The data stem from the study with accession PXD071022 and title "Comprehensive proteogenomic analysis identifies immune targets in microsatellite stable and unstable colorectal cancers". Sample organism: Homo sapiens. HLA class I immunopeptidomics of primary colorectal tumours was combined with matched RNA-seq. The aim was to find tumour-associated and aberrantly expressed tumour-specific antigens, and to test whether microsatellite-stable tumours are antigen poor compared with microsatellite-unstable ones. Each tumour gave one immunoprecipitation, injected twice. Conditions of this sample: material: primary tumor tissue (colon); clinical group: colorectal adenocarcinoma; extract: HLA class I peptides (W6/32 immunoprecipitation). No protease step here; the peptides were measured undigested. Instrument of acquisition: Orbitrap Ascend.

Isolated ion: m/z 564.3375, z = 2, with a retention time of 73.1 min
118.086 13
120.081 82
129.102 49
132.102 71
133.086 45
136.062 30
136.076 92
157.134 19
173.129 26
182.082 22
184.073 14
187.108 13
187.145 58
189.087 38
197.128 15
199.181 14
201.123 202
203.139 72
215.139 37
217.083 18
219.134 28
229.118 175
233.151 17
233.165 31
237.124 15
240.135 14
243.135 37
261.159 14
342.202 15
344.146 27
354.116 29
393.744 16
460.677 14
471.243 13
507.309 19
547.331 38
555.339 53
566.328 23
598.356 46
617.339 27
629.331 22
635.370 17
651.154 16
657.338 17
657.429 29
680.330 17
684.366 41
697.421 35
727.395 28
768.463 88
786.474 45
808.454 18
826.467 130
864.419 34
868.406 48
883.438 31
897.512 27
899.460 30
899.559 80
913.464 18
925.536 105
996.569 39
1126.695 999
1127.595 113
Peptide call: VEIEQKVVAL (almost certain)
Mods: none
Calculated monoisotopic mass: 1126.6598 Da
Precursor error: +0.6 ppm
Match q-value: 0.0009
Source protein: Nesprin-1 (SYNE1, Q8NF91)
Residues: 6131-6140
Species: Homo sapiens
Observed mass: 1126.660 Da
Stretches of unproven order: V1-E2, Q5-K6
Peak labels: y1 (132.102); a2 (201.123); y2 (203.139); b2 (229.118); b3 (342.202); y7 2+ (393.744); b4 (471.243); precursor-H2O 2+ (555.339); y6 (657.429); b6 (727.395); y7-H2O (768.463); y7 (786.474); b7-H2O (808.454); b7 (826.467); y8 (899.559); b8 (925.536); b9 (996.569)